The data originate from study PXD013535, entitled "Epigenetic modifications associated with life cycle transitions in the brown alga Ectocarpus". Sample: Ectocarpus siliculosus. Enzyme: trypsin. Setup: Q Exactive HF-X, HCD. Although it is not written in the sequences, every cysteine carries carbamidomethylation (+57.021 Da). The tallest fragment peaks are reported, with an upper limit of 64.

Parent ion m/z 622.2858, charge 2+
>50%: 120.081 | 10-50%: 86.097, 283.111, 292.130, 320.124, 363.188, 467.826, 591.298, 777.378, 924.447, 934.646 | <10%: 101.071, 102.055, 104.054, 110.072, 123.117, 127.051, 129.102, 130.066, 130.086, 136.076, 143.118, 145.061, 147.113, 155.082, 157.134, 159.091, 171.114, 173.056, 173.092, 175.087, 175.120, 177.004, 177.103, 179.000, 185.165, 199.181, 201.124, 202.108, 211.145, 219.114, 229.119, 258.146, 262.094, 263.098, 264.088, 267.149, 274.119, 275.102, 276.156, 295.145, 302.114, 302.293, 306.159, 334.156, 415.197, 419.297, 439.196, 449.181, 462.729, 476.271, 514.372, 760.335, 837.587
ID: N(deam)GFFWDISEK 99%
Molecular formula: C59H78N12O18
Share of listed intensity explained: 69%
Protein match: Uncharacterized protein (Esi_0043_0109, D8LN64)
Position in protein: 278-287
Matched peaks:
- 86.10: imm(L/I)
- 102.06: imm(E)
- 120.08: imm(F)
- 129.10: y1-H2O
- 130.09: y1-NH3
- 145.06: a2
- 147.11: y1
- 159.09: imm(W)
- 173.06: b2
- 201.12: int(IS)
- 229.12: int(DI)
- 258.15: y2-H2O
- 267.15: int(FF-CO)
- 276.16: y2
- 292.13: a3
- 295.15: int(FF)
- 302.11: b3-H2O
- 306.16: int(FW-CO)
- 320.12: b3
- 334.16: int(FW)
- 363.19: y3
- 415.20: int(WDI)
- 449.18: b4-H2O
- 462.73: y7++
- 476.27: y4
- 591.30: y5
- 777.38: y6
- 924.45: y7